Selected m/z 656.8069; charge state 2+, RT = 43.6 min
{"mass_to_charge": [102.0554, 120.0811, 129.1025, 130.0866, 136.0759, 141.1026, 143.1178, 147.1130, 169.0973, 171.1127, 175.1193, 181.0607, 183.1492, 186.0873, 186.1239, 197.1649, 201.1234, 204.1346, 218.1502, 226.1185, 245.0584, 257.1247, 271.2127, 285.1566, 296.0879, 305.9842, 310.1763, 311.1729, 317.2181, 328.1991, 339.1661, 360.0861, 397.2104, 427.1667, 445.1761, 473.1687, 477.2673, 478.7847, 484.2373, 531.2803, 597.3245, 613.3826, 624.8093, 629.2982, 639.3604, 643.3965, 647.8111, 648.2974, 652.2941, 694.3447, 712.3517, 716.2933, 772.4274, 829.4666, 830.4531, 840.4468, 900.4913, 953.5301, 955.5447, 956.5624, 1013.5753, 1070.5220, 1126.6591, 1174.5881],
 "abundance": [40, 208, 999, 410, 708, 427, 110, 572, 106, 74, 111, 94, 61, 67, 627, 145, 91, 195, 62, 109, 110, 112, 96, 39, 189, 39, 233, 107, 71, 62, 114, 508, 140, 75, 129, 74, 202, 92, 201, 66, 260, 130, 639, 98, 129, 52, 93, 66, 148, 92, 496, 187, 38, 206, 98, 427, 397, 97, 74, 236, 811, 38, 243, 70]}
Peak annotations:
147.1130	y1
310.1763	y2
397.2104	y3
484.2373	y4
597.3245	y5
712.3517	y6
840.4468	y7
953.5301	y8
477.2673	y8++
245.0584	b2
360.0861	b3
473.1687	b4
716.2933	b6
129.1025	y1-H2O
130.0866	y1-NH3
694.3447	y6-H2O
181.0607	b2-CH4SO
296.0879	b3-CH4SO
652.2941	b6-CH4SO
445.1761	a4
624.8093	prec-CH4SO++
648.2974	prec-NH3++
136.0759	imm. Y
Sequences that fit: {"M[Oxidation]N[Ammonia-loss]DIKDLSSYK": 0.75, "none of these": 0.25}
Measured neutral mass: 1311.599 Da

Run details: The sample derives from Clostridioides difficile 630. Recorded for this sample: strain: 630; material: spores; extract: total spore proteins, urea 8 M. Digestion was done with trypsin. Mass spectrometer Q Exactive HF, fragmentation HCD.